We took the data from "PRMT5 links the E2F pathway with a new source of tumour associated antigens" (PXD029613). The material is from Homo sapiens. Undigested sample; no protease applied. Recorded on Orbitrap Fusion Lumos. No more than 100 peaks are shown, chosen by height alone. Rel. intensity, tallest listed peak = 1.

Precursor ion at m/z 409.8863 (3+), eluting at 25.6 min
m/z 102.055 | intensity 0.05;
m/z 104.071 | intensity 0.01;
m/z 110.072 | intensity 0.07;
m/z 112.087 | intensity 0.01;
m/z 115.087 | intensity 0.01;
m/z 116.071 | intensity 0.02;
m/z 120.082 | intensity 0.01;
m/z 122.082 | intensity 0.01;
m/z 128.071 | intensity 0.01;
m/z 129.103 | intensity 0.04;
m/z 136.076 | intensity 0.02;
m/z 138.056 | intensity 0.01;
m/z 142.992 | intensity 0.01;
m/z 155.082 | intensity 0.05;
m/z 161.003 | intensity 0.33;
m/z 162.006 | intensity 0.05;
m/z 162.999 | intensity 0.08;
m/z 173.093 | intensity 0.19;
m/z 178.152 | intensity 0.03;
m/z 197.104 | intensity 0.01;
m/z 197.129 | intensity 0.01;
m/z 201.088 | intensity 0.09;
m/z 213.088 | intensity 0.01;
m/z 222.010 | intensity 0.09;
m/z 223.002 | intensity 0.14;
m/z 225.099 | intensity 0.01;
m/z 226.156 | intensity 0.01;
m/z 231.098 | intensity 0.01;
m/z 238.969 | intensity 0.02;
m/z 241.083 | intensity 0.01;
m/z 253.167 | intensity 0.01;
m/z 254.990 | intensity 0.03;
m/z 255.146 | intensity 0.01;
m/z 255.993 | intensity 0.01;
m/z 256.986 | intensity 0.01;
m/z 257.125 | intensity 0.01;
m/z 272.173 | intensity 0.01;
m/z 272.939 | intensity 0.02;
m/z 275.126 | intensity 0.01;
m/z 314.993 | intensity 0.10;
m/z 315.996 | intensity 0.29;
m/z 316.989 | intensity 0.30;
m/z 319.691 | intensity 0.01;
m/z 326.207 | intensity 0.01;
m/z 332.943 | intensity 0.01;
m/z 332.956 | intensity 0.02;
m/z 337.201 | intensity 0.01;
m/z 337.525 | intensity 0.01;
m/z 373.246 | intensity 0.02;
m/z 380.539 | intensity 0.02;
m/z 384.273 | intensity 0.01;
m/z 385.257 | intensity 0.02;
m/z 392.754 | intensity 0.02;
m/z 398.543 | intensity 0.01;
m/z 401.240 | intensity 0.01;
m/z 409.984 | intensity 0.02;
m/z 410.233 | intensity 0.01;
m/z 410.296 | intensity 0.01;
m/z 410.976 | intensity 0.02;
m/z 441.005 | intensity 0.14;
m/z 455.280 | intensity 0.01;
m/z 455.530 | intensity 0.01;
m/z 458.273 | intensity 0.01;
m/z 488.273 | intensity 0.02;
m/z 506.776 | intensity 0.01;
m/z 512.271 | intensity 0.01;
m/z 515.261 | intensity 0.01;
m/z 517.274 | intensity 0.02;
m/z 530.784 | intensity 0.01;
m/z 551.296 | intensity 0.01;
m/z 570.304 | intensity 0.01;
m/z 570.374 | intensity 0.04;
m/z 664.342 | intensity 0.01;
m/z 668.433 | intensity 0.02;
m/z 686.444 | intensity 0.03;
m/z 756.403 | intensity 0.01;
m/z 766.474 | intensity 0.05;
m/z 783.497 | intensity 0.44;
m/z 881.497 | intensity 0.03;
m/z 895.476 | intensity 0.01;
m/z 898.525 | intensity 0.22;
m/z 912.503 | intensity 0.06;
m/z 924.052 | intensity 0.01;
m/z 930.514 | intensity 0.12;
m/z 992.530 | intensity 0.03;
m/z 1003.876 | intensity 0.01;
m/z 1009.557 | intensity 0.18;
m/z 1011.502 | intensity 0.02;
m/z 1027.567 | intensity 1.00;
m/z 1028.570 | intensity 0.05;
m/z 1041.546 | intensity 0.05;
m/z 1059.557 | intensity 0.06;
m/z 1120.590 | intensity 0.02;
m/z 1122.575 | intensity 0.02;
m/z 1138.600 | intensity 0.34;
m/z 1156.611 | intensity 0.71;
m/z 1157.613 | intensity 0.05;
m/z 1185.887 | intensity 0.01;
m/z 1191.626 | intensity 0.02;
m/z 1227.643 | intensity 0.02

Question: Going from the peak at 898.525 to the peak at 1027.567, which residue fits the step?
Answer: The match is glutamate (E): gap 129.042, residue mass 129.043.

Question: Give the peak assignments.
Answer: 102.055 = Imm-E, 112.087 = Imm-R-NH3, 116.071 = y1+, 173.093 = a2+, 201.088 = b2+, 255.146 = y2-NH3+, 272.173 = y2+, 385.257 = y3+, 570.374 = y5+, 766.474 = y7-NH3+, 783.497 = y7+, 881.497 = y8-NH3+, 898.525 = y8+, 1009.557 = y9-H2O+, 1027.567 = y9+, 1028.570 = y9+ 13C, 1138.600 = y10-H2O+, 1156.611 = y10+, 1157.613 = y10+ 13C, 1227.643 = prec+

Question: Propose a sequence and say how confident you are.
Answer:
  AEEDGRGKLRP (prob. 99%)

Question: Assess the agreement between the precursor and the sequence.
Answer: The m/z calculates to 409.8862, so the error is +0.3 ppm.

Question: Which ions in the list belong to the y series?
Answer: y1, y2, y3, y5, y7, y8, y9 and y10.

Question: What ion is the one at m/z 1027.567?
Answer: m/z 1027.567 is assigned as y9+, that is, the last 9 residues (EDGRGKLRP), charge 1+.